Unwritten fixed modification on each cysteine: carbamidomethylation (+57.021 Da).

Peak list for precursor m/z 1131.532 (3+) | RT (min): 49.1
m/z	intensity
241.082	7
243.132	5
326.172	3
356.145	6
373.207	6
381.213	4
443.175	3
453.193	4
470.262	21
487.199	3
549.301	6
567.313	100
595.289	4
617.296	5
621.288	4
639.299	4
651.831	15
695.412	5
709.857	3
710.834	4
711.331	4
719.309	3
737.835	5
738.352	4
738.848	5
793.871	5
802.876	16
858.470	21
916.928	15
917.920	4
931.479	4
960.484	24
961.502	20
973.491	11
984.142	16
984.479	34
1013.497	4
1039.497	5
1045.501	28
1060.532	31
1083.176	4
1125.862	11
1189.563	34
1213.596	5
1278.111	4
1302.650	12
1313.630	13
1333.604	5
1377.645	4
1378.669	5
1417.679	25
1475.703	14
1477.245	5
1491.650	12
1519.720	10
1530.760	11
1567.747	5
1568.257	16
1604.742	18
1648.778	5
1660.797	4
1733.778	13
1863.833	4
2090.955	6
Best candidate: [+42.0106]-SEPSPVETEHLDAALEDLDIESDYKPPPEK, 0.99
Mods: acetylation on the N-terminus; Monoisotopic mass: 3391.5831 Da; Bond coverage: 15 of 29; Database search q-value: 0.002; Order taken from the database: S1-E2, P5-V6, E7-D17, P28-K30
Explained peaks:
| m/z | ion |
|---|---|
| 241.082 | b2-H2O |
| 243.132 | internal LE |
| 326.172 | internal PVE |
| 356.145 | b3 |
| 373.207 | y3 |
| 381.213 | internal PSPV |
| 443.175 | b4 |
| 470.262 | y4 |
| 549.301 | y5-H2O |
| 567.313 | y5 |
| 595.289 | y10++ |
| 621.288 | b6-H2O |
| 639.299 | b6 |
| 651.831 | y11++ |
| 695.412 | y6 |
| 858.470 | y7 |
| 973.491 | y8 |
| 1045.501 | y28+++ |
| 1060.532 | y9 |
| 1125.862 | precursor-NH3+++ |
| 1189.563 | y10 |
| 1302.650 | y11 |
| 1377.645 | y24++ |
| 1417.679 | y12 |
| 1475.703 | y26++ |
| 1530.760 | y13 |
| 1567.747 | y28++ |
| 1568.257 | y28++ 13C |
| 2090.955 | b19 |

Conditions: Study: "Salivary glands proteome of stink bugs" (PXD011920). Sample details: material: salivary glands (mature females); extract: soluble protein, trypsin digest. Proteolysis was carried out with trypsin. Spectrometer: Q Exactive Plus.